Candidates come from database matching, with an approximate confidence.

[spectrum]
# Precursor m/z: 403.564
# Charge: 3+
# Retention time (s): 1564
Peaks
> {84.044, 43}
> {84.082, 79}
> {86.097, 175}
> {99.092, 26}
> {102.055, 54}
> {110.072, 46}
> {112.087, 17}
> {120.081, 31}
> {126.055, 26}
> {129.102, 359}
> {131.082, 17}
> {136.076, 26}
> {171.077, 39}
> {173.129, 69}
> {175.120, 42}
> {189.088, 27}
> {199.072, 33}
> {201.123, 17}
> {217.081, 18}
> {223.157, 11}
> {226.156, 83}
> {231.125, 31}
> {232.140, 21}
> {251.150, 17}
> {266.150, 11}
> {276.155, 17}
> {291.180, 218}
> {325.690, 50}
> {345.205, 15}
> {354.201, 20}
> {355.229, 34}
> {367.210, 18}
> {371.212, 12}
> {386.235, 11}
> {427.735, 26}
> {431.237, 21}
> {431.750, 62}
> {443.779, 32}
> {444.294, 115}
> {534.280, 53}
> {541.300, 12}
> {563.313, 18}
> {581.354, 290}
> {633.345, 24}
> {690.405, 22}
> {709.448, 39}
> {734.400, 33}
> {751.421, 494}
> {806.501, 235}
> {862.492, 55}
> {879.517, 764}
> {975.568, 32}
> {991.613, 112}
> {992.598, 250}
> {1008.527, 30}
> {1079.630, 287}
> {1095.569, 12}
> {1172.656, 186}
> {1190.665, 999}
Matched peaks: 175.120 -> y1 +R | 232.140 -> y2 +G | 276.155 -> y4++ +YR | 325.690 -> y5++ +V | 751.421 -> y6 +T | 879.517 -> y7 +K | 992.598 -> y8 +I | 1079.630 -> y9 +S | 217.081 -> b2 +ES | 371.212 -> y3-NH3 | 534.280 -> y4-NH3 | 633.345 -> y5-NH3 | 734.400 -> y6-NH3 | 367.210 -> y6-H2O++ | 862.492 -> y7-NH3 | 431.750 -> y7-NH3++ | 975.568 -> y8-NH3 | 199.072 -> b2-H2O | 541.300 -> b5-H2O | 102.055 -> a1 | 189.088 -> a2 | 173.129 -> int(SI-CO) | 201.123 -> int(SI) | 84.044 -> Imm-E-H2O | 84.082 -> Imm-K-NH3 | 86.097 -> Imm-L/I | 112.087 -> Imm-R-NH3 | 136.076 -> Imm-Y
Likeliest peptide: ESIKTVYRGR (prob. 0.99)
Mods: none; Chemical formula: C52H89N17O16; Monoisotopic mass: 1207.6673 Da; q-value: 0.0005; Protein match: Disco-interacting protein 2 homolog B (DIP2B, Q9P265); Location: 836-845; Measured neutral mass: 1207.670 Da

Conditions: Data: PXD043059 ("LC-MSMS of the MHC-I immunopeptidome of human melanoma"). Species: Homo sapiens. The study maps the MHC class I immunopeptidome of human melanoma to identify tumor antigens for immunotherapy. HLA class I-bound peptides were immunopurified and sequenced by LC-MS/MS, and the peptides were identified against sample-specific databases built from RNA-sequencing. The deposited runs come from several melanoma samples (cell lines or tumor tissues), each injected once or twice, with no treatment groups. Take into account that no protease digestion was applied to these peptides. Measured on orbitrap.